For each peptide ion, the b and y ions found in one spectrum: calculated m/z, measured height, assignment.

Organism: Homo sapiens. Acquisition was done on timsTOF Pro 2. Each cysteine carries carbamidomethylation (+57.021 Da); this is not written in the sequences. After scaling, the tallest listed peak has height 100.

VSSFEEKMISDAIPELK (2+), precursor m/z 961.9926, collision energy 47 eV
[260.197, 100.00] <y2>;
[486.292, 41.77] <y4>;
[550.251, 39.99] <b5>;
[599.376, 42.36] <y5>;
[670.413, 29.42] <y6>;
[679.293, 25.88] <b6>;
[785.440, 53.52] <y7>;
[807.388, 36.47] <b7>;
[872.472, 22.94] <y8>;
[938.429, 42.94] <b8>;
[985.556, 43.53] <y9>;
[1051.513, 61.18] <b9>;
[1116.597, 5.29] <y10>;
[1138.545, 26.46] <b10>;
[1244.692, 32.93] <y11>;
[1253.572, 50.59] <b11>;
[1324.609, 31.18] <b12>;
[1373.734, 43.53] <y12>;
[1437.693, 27.05] <b13>;
[1534.746, 5.29] <b14>

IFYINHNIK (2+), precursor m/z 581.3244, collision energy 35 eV
[260.197, 55.08] <y2>;
[261.160, 93.21] <b2>;
[511.299, 66.11] <y4>;
[625.342, 54.25] <y5>;
[738.426, 52.54] <y6>;
[788.409, 15.26] <b6>;
[901.489, 99.17] <y7>;
[902.452, 66.11] <b7>;
[1048.557, 100.00] <y8>

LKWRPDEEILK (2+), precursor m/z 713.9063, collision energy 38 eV
[260.197, 96.04] <y2>;
[502.324, 50.49] <y4>;
[584.367, 40.60] <b4>;
[631.366, 44.56] <y5>;
[796.446, 100.00] <b6>;
[843.446, 68.31] <y7>;
[1054.532, 76.22] <b8>;
[1167.616, 90.09] <b9>;
[1185.626, 53.47] <y9>;
[1280.700, 37.62] <b10>